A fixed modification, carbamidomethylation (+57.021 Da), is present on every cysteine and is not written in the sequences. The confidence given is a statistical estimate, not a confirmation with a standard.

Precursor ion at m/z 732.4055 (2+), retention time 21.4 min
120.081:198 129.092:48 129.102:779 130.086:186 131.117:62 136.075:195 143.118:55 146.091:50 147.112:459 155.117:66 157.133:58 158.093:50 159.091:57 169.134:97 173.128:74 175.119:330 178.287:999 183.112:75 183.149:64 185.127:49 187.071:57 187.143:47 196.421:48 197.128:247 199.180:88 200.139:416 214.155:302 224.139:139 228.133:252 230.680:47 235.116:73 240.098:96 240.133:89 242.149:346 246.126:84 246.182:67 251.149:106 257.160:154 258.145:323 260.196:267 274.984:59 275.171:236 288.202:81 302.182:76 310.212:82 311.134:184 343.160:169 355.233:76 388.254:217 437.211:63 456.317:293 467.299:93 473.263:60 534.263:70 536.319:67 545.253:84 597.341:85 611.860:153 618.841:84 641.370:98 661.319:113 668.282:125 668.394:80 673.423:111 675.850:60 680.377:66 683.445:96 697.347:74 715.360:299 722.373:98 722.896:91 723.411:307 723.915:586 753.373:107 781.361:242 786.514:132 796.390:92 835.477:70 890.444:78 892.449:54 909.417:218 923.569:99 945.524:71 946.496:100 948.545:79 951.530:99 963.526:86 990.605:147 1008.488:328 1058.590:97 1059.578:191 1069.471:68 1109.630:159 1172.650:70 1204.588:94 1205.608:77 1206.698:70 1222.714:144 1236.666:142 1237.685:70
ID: NIDMGHIQVPVIK (confidence 99%)
Modified residues: none
Chemical formula: C65H110N18O18S
Monoisotopic mass: 1462.7966 Da
Mass error: -0.1 ppm
Bond coverage: 10 of 12
Source protein: Sperm-associated antigen 16 protein (Spag16, Q8K450)
Protein positions: 258-270
Organism: Mus musculus
Peak labels:
147.112: y1
260.196: y2
456.317: y4
683.445: y6
467.299: y8^2+
990.605: y9
1236.666: y11
618.841: y11^2+
228.133: b2
343.160: b3
668.282: b6
781.361: b7
909.417: b8
1008.488: b9
129.102: y1-18
130.086: y1-17
200.139: a2
753.373: a7
310.212: PVI internal

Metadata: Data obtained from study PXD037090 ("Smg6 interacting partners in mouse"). The biological source of the sample is Mus musculus. Recorded for this sample: material: chromatoid body from testis; genotype: control (Smg6 floxed, Ngn3-Cre negative); extract: DDX4 immunoprecipitation (chromatoid body isolation). Protease used: trypsin. The instrument in this experiment was LTQ Orbitrap Elite; ions were fragmented by HCD.